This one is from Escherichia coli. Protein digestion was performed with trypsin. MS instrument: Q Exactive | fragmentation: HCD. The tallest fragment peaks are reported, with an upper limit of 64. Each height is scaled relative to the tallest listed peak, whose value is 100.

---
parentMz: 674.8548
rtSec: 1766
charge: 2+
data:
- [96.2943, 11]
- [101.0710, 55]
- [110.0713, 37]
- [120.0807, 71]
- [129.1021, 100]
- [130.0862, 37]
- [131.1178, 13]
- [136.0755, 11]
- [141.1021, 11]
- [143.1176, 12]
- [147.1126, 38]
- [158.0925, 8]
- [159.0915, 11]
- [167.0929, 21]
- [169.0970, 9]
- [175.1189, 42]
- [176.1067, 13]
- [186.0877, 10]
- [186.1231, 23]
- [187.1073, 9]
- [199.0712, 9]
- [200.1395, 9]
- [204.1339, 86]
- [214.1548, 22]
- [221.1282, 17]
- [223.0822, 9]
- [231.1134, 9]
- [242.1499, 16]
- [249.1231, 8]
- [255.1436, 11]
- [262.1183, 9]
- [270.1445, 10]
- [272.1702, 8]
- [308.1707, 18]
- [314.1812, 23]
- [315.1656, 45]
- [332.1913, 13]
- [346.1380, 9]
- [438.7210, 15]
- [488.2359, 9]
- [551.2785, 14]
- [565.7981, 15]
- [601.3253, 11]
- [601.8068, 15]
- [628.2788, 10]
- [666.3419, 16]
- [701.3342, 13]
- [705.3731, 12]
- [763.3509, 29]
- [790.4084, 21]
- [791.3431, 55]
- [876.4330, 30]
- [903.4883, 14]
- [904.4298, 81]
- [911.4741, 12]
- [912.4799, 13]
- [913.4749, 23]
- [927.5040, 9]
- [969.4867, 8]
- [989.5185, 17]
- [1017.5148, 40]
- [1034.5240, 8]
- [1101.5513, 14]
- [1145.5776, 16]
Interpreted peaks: 147.11 is y1+ +K, 204.13 is y2+ +G, 332.19 is y3+ +Q, 565.80 is y10++, 601.33 is y11++ +A, 628.28 is b6+, 791.34 is b7+ +Y, 904.43 is b8+ +L, 1017.51 is b9+ +L, 1145.58 is b10+ +Q, 601.81 is b11++ +G, 129.10 is y1-H2O+, 130.09 is y1-NH3+, 186.12 is y2-H2O+, 187.11 is y2-NH3+, 314.18 is y3-H2O+, 315.17 is y3-NH3+, 763.35 is a7+, 876.43 is a8+, 989.52 is a9+, 666.34 is precursor-NH3++, 158.09 is int(QG-CO), 186.09 is int(QG), 214.15 is int(LQ-CO), 242.15 is int(LQ), 101.07 is Q immonium, 110.07 is H immonium, 120.08 is F immonium, 136.08 is Y immonium
Leading candidate: FATH(+57.02)GGYLLQGK
ID confidence: 70%
Observed mass: 1347.695 Da